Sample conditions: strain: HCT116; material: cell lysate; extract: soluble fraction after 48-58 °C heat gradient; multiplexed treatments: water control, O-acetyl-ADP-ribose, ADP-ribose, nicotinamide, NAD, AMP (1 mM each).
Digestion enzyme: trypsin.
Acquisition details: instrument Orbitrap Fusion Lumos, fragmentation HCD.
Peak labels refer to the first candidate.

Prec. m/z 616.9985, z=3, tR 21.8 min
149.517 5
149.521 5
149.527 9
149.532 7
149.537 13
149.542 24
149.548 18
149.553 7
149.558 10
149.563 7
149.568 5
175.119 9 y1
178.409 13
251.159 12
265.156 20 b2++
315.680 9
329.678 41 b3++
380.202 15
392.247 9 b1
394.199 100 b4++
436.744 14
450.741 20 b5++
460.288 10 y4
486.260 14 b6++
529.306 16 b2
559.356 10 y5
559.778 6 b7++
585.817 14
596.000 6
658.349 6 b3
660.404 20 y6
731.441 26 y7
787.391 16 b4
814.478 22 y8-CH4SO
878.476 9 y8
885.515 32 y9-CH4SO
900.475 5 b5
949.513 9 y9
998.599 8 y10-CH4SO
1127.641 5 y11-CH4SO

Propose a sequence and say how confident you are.
(tmtpro)-SHEEIAM(ox)ATVTALR (confidence 99%)

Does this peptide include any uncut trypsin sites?
Missed cleavages: none.

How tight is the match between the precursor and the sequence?
A theoretical m/z of 616.9985 puts the error at 0.0 ppm.